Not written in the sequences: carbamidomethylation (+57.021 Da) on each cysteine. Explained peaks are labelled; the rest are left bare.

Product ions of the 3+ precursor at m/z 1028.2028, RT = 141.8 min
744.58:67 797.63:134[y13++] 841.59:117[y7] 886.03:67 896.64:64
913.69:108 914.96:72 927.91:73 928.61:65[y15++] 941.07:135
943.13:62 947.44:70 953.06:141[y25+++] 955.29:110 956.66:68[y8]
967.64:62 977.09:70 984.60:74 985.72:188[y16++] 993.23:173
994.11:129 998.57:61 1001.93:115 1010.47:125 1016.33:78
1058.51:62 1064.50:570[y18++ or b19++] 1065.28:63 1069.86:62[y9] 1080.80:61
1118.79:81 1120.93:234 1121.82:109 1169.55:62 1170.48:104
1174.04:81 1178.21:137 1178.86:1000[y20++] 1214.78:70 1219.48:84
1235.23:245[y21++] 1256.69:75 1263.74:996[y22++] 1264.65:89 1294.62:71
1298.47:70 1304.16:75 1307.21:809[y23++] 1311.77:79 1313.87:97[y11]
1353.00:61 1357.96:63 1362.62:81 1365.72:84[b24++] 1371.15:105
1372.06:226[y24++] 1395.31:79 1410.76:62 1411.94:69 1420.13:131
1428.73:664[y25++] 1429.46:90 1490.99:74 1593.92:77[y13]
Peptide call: LINESGIDLASNFDNR[Label:13C(6)15N(4)]PFIDVFLEPTK[Label:13C(6)15N(2)] (very strong, 99%)
Elemental formula: C127[13C]12H214N28[15N]6O44 | Monoisotopic mass: 3081.5778 Da | Explained intensity: 57% | Bonds covered: 14 of 26 | Protein match: Phosphoribosylformylglycinamidine cyclo-ligase (purM, A6QFS9) | Position in protein: 197-223 | Taxon: Staphylococcus aureus | Stretches of unproven order: D8-S11, F13-D14, N15-R16, P17-F18, V21-E24, P25-K27

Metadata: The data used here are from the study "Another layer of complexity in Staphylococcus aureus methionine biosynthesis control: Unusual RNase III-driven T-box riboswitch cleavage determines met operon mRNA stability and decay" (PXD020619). Source organism: Staphylococcus aureus subsp. aureus str. Newman. Enzyme: trypsin. Which fragmentation method? CID. Fragment m/z values are accurate only to about 0.5.